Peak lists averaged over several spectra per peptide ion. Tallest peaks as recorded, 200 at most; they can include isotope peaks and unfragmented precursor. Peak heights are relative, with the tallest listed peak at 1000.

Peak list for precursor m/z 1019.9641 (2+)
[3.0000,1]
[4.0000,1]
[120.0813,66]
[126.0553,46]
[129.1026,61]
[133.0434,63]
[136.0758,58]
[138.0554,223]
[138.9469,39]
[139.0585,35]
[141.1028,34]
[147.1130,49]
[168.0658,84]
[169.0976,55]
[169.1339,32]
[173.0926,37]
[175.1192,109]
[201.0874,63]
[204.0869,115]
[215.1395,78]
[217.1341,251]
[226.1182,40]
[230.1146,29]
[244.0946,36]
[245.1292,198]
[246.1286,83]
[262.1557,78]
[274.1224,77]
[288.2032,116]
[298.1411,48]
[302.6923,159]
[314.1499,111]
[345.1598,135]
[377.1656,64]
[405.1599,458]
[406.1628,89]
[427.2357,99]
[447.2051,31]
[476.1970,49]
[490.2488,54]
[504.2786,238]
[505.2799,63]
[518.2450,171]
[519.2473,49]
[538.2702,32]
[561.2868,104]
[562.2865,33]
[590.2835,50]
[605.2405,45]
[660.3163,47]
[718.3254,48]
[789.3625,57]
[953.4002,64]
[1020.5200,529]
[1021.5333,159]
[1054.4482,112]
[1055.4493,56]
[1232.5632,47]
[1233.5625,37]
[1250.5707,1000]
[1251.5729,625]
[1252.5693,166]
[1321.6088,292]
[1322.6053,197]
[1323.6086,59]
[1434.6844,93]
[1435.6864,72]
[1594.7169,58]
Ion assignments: y1 +R (175.1192), y2 +I (288.2032), y4 +SE (504.2786), y8 (953.4002), y9 +T (1054.4482), y11 +PV (1250.5707), y12 +A (1321.6088), y13 +L (1434.6844), y14 +C[Carbamidomethyl] (1594.7169), b2 +AE (201.0874), b3 +P (298.1411), b5 +FC[Carbamidomethyl] (605.2405), b6 +L (718.3254), b7 +A (789.3625), y11-H2O (1232.5632), a2 (173.0926), int. AP-CO (141.1028), int. AP (169.0976), int. PF-CO (217.1341), int. PF (245.1292), int. C[Carbamidomethyl]L-CO (246.1286), int. C[Carbamidomethyl]L (274.1224), int. C[Carbamidomethyl]LA (345.1598), int. PFC[Carbamidomethyl] (405.1599), int. PFC[Carbamidomethyl]L (518.2450), imm(F) (120.0813), imm(C(cam)) (133.0434), int. PFC[Carbamidomethyl] iso1 (406.1628), y4 iso1 (505.2799), int. PFC[Carbamidomethyl]L iso1 (519.2473), y9 iso1 (1055.4493), y11-H2O iso1 (1233.5625), y11 iso1 (1251.5729), y11 iso2 (1252.5693), y12 iso1 (1322.6053), y12 iso2 (1323.6086), y13 iso1 (1435.6864)
Interpretation: AEPFC[Carbamidomethyl]LAPVTSC[Carbamidomethyl]SDSEIR
P(correct): 0.99
Theoretical neutral mass: 2037.9136 Da
Share of listed intensity explained: 68%
Cleavages seen: 11 of 17
Order not shown by the fragments: A1-E2, P8-V9, S11-D14, S15-E16

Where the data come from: The material is from Escherichia coli. Fragmentation method: HCD.